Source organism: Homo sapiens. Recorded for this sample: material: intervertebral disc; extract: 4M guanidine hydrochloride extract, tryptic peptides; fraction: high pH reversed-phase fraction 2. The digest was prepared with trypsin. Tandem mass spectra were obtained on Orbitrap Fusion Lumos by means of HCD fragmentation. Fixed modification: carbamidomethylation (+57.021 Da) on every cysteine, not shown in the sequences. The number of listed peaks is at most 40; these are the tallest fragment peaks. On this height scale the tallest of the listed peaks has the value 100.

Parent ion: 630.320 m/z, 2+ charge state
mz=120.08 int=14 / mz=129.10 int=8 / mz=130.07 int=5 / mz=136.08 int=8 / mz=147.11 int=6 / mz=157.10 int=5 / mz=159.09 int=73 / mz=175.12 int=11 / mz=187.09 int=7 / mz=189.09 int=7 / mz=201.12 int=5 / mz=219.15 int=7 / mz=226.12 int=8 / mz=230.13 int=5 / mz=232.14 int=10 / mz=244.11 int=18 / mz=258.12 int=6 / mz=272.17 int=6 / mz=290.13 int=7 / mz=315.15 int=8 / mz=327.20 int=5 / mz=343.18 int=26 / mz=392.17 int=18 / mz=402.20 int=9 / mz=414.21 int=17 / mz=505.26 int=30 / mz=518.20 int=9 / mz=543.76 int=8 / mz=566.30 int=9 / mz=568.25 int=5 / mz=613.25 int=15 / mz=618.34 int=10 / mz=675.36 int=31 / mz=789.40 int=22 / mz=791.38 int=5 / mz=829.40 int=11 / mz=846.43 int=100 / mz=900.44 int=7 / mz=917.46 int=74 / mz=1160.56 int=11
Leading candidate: VGWAGNGILCGR (very strong, 99%)
PTMs: only the fixed ones | Chemical formula: C54H86N18O15S | Explained intensity: 79% | Bonds covered: 11 of 11 | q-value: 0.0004 | Protein: Cartilage oligomeric matrix protein (COMP, P49747) | Location: 257-268 | Precursor neutral mass: 1258.625 Da | Specificity: one end was not made by the enzyme
Interpreted peaks: 129.10: a2; 157.10: b2; 159.09: imm W; 175.12: y1; 230.13: int WA-28; 232.14: y2; 244.11: int GW; 258.12: int WA; 315.15: int GWA; 343.18: b3; 392.17: y3; 414.21: b4; 505.26: y4; 543.76: y10-17(2+); 568.25: b6-17; 618.34: y5; 675.36: y6; 789.40: y7; 829.40: y8-17; 846.43: y8; 900.44: y9-17; 917.46: y9; 1160.56: y11